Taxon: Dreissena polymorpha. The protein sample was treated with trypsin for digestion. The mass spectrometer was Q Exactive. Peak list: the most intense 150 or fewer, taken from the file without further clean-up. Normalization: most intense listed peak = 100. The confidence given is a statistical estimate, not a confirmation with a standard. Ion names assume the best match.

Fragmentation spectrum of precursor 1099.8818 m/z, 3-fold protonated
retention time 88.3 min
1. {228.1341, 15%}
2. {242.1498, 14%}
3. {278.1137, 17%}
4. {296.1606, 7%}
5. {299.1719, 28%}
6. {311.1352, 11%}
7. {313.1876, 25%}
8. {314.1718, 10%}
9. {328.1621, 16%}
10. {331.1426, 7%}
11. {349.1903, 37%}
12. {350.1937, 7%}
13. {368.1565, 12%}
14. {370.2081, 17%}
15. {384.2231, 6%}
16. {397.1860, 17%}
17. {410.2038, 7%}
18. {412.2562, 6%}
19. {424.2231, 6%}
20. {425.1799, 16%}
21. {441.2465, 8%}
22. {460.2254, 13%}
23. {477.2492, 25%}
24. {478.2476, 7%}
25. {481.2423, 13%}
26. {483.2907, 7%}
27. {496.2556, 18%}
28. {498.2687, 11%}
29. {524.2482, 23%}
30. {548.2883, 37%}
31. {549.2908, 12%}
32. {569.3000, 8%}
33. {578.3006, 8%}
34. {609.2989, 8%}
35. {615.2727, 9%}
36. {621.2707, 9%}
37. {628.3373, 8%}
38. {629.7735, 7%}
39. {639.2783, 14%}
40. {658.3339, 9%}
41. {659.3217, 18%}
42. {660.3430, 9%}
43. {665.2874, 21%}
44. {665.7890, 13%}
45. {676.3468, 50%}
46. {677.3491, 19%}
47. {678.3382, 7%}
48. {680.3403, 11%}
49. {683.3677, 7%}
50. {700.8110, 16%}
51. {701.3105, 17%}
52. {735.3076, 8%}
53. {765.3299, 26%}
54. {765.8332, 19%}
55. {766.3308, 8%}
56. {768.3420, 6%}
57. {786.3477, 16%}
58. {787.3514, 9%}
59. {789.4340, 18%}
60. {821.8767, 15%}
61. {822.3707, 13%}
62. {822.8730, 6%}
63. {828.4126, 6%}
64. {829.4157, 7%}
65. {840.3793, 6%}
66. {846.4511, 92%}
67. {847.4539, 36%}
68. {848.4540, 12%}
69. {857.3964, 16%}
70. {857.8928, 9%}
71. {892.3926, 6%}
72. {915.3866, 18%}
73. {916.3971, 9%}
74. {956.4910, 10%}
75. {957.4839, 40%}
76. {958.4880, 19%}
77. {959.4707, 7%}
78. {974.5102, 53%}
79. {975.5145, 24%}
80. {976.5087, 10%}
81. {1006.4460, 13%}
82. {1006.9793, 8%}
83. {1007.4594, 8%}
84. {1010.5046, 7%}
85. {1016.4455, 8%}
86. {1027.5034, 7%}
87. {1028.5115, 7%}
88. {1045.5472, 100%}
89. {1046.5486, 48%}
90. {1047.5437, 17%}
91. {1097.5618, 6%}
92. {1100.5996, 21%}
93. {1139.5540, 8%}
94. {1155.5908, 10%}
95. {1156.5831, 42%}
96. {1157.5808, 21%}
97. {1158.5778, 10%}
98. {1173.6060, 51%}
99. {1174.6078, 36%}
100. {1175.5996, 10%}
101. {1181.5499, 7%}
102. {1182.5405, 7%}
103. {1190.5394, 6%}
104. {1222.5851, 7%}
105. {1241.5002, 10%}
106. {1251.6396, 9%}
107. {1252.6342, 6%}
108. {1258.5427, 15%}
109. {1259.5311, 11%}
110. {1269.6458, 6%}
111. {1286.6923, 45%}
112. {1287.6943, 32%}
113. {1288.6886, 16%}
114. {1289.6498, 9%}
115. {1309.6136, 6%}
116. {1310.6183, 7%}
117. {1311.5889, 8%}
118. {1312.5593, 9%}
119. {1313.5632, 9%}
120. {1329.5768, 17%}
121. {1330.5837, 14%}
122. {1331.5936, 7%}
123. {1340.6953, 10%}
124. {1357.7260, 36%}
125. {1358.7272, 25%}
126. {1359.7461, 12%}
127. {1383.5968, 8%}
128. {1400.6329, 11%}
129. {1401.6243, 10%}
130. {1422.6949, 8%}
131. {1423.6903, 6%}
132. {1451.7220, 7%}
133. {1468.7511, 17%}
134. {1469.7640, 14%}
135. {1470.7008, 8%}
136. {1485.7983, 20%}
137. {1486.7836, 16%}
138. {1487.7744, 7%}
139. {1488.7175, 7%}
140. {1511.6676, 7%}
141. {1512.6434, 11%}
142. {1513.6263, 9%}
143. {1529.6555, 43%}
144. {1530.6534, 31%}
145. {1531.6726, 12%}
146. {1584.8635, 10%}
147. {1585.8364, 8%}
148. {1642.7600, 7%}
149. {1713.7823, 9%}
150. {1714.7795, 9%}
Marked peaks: 228.13: int(VQ), 242.15: int(LQ), 278.11: b(3), 296.16: int(AEL-H2O), 299.17: int(AVQ), 313.19: int(QAL), 314.17: int(AEL), 328.16: int(QAQ), 331.14: int(AQM), 349.19: y(3), 350.19: y(3) M+1, 370.21: int(AVQA), 384.22: int(ALQA), 397.19: a(4), 412.26: int(LAVQ), 425.18: b(4), 441.25: int(QALQ), 460.23: y(4)-NH3, 477.25: y(4), 496.26: a(5), 524.25: b(5), 548.29: y(5), 549.29: y(5) M+1, 621.27: b(6)-H2O, 639.28: b(6), 659.32: y(6)-NH3, 676.35: y(6), 677.35: y(6) M+1, 768.34: b(7)-H2O, 786.35: b(7), 787.35: b(7) M+1, 789.43: y(7), 829.42: y(8)-NH3, 846.45: y(8), 847.45: y(8) M+1, 848.45: y(8) M+2, 915.39: b(8), 916.40: b(8) M+1, 957.48: y(9)-NH3, 958.49: y(9)-NH3 M+1, 974.51: y(9), 975.51: y(9) M+1, 1016.45: b(9), 1045.55: y(10), 1046.55: y(10) M+1, 1047.54: y(10) M+2, 1156.58: y(11)-NH3, 1157.58: y(11)-NH3 M+1, 1158.58: y(11)-NH3 M+2, 1173.61: y(11), 1174.61: y(11) M+1, 1241.50: b(11)-NH3, 1258.54: b(11), 1286.69: y(12), 1287.69: y(12) M+1, 1288.69: y(12) M+2, 1312.56: b(12)-NH3, 1313.56: b(12)-NH3 M+1, 1329.58: b(12), 1330.58: b(12) M+1, 1331.59: b(12) M+2, 1340.70: y(13)-NH3, 1357.73: y(13), 1358.73: y(13) M+1, 1383.60: b(13)-NH3, 1468.75: y(14)-NH3, 1469.76: y(14)-NH3 M+1, 1485.80: y(14), 1512.64: b(14)-NH3, 1529.66: b(14), 1530.65: b(14) M+1, 1584.86: y(15), 1713.78: b(16), 1714.78: b(16) M+1
Top candidate: GYGFVDFETNQAAELAVQALQAQGIQAQMAK (99%)
Molecular formula: C145H225N39O47S | Matched intensity: 69% | Protein: RRM domain-containing protein (DPMN_063662, A0A9D4CAY4) | Residues: 82-112 | Measured neutral mass: 3296.624 Da | Residues whose order the peaks leave open: G1-G3, N10-Q11, A13-E14, L15-A16, M29-K31